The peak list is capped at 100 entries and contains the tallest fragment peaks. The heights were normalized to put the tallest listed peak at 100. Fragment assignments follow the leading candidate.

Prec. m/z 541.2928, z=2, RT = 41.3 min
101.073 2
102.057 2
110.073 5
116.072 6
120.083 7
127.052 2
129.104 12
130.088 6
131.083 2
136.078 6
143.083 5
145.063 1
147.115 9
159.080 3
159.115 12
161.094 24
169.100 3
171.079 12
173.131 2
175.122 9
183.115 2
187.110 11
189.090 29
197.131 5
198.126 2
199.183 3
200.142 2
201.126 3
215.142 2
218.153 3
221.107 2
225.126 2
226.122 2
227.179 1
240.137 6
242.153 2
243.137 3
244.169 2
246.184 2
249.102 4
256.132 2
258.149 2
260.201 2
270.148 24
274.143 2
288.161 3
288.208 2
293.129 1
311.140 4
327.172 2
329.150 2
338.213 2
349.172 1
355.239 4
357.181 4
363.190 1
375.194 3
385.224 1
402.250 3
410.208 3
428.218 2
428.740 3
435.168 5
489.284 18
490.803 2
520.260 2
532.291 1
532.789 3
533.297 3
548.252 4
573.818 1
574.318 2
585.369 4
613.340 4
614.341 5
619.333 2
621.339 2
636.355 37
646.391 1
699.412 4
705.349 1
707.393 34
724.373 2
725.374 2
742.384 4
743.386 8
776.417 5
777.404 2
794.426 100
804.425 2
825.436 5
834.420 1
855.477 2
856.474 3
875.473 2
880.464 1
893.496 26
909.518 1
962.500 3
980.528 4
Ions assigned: y7 794.426; y5 636.355; y6 707.393; b2 189.090; y8 893.496; a2 161.094; b3-18 270.148; y4 489.284; b2-18 171.079; int SV-28 159.115; int SV 187.110; y1 175.122; imm. F 120.083; int VSA-18 240.137; y7-18 776.417; b4-18 357.181; y9 980.528; y3 402.250; int SA 159.080; b3 288.161; int SV-18 169.100; b4 375.194; y7-17 777.404; int SA-28 131.083; int VSA 258.149; int SVS-18 256.132; int SVS 274.143; y2 288.208; b5-18 428.218; y5-17 619.333; y3-17 385.224; parent-18^2 532.291
Plausible peptides:
1) TSVSAFSNIR: secure, 99%
Modifications: none; Theoretical neutral mass: 1080.5564 Da; Cleavages seen: 9 of 9; Source protein: DNA gyrase subunit A (gyrA, A0A2R8A4Q2); Location: 626-635; Order not shown by the fragments: none

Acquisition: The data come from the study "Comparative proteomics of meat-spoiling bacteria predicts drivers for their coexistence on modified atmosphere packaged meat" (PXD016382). Recorded for this sample: material: bacterial cells; medium: meat simulation medium; time: exponential growth phase. The protein sample was treated with trypsin for digestion. Note that the data were acquired on Q Exactive HF-X with HCD fragmentation.